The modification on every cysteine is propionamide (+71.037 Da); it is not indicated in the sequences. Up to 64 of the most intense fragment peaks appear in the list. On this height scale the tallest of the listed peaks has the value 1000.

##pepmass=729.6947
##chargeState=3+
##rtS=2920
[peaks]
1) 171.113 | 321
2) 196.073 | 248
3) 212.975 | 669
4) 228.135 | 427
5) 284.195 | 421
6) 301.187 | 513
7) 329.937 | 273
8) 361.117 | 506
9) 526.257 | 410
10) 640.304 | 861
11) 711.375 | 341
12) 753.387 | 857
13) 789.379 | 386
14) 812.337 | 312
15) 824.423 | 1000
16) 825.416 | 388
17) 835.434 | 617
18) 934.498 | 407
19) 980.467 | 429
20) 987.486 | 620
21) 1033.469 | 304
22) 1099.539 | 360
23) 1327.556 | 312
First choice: LNITREEQDTYALNSYTR (good)
Error: +0.9 ppm
Backbone bonds with an ion: 7 of 17
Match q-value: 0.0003
Source protein: Acetyl-CoA acetyltransferase, mitochondrial (ACAT1, Q29RZ0)
Position in protein: 199-216
Observed mass: 2186.062 Da
Order not fixed by the main ion series: L1-N2, I3-D9, S15-R18
Annotated peaks: 526.26: y4, 640.30: y5, 753.39: y6, 824.42: y7, 987.49: y8, 980.47: y16²⁺, 228.14: b2, 1099.54: b9

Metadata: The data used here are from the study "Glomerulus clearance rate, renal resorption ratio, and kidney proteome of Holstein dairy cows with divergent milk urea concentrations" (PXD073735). The material is from Bos taurus. Sample details: strain: German Holstein; material: kidney cortex and medulla; medium: total mixed ration, 15% crude protein. Protease for the digest: trypsin. Instrument | Q Exactive HF.